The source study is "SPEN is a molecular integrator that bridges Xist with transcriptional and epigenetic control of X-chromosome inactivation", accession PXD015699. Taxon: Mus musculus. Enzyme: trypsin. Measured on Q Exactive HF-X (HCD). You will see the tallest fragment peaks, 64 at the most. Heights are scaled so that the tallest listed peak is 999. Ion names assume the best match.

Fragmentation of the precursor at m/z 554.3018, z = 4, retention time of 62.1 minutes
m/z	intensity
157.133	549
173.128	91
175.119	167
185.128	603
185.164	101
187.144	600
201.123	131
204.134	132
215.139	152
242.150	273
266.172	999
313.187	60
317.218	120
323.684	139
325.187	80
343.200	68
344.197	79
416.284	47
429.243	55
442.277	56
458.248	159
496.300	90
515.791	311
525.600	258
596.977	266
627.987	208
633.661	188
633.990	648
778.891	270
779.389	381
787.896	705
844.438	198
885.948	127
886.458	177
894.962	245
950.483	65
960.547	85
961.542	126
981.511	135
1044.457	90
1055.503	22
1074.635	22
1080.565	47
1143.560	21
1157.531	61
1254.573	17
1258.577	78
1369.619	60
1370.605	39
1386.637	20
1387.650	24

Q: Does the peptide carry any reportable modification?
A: No, none to report.

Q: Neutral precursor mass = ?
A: Subtract 1.00728 from the m/z and multiply the result by 4: 2213.178 Da.

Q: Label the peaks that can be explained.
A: 266.17 [y4^2], 787.90 [y13^2], 185.13 [b2], 187.14 [internal TI-CO], 157.13 [a2], 779.39 [y13-NH3^2], 515.79 [y8^2], 242.15 [internal IQ], 778.89 [y13-H2O^2], 596.98 [y15^3], 525.60 [y13^3], 894.96 [y15^2], 844.44 [y14^2], 886.46 [y15-NH3^2], 175.12 [y1], 458.25 [y11^3], 215.14 [internal TI], 323.68 [y5^2], 201.12 [internal IS], 885.95 [b16^2], 173.13 [internal IS-CO], 325.19 [internal IQT-H2O], 344.20 [y8^3], 343.20 [internal IQT], 950.48 [y16-NH3^2], 313.19 [internal AIQ]

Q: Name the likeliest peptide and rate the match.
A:
  LAIQTISDNLDLRDDSRLR (prob. 99%)

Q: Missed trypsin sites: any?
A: 2, namely after R13 and R17.

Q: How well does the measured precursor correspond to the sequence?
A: The error is +0.8 ppm relative to the theoretical m/z of 554.3014.